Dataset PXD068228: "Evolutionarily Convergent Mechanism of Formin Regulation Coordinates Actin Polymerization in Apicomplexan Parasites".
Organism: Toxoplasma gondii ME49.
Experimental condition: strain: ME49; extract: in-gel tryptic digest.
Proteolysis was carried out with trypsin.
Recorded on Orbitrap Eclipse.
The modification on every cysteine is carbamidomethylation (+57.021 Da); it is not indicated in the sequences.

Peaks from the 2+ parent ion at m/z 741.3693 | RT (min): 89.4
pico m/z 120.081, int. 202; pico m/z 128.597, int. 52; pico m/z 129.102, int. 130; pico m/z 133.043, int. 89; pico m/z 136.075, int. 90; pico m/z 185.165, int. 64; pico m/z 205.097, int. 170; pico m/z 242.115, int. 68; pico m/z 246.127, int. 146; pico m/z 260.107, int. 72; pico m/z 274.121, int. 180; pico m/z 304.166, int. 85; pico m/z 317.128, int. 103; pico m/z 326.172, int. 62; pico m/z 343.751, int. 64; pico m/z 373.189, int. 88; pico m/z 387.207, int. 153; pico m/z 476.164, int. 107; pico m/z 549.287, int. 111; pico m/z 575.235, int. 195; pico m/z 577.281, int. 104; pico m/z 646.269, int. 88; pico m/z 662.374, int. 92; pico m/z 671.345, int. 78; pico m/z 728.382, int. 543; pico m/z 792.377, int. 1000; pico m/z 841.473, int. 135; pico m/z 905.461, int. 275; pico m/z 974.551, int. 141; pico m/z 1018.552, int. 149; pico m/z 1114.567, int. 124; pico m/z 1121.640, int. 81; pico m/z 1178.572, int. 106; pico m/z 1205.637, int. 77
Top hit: FGVCLLPCM[Oxidation]AVAK, probable, 90%
PTMs: oxidation on M9 | Chemical formula: C65H108N16O17S3 | Mass error: -0.0 ppm | Organism: Toxoplasma gondii | Order not fixed by the main ion series: F1-G2, P7-K13
Peak assignments:
pico m/z 120.081, int. 202 [imm(F)]; pico m/z 128.597, int. 52 [unassigned]; pico m/z 129.102, int. 130 [y1-H2O]; pico m/z 133.043, int. 89 [imm(C(cam))]; pico m/z 136.075, int. 90 [unassigned]; pico m/z 185.165, int. 64 [unassigned]; pico m/z 205.097, int. 170 [b2]; pico m/z 242.115, int. 68 [unassigned]; pico m/z 246.127, int. 146 [int. CL-CO]; pico m/z 260.107, int. 72 [int. VC]; pico m/z 274.121, int. 180 [int. CL]; pico m/z 304.166, int. 85 [b3]; pico m/z 317.128, int. 103 [int. GVC]; pico m/z 326.172, int. 62 [unassigned]; pico m/z 343.751, int. 64 [unassigned]; pico m/z 373.189, int. 88 [int. VCL]; pico m/z 387.207, int. 153 [int. CLL]; pico m/z 476.164, int. 107 [int. PCM[Oxidation]A]; pico m/z 549.287, int. 111 [a5]; pico m/z 575.235, int. 195 [int. PCM[Oxidation]AV]; pico m/z 577.281, int. 104 [b5]; pico m/z 646.269, int. 88 [int. PCM[Oxidation]AVA]; pico m/z 662.374, int. 92 [unassigned]; pico m/z 671.345, int. 78 [unassigned]; pico m/z 728.382, int. 543 [y7-CH4SO]; pico m/z 792.377, int. 1000 [y7]; pico m/z 841.473, int. 135 [unassigned]; pico m/z 905.461, int. 275 [y8]; pico m/z 974.551, int. 141 [unassigned]; pico m/z 1018.552, int. 149 [y9]; pico m/z 1114.567, int. 124 [unassigned]; pico m/z 1121.640, int. 81 [unassigned]; pico m/z 1178.572, int. 106 [y10]; pico m/z 1205.637, int. 77 [unassigned]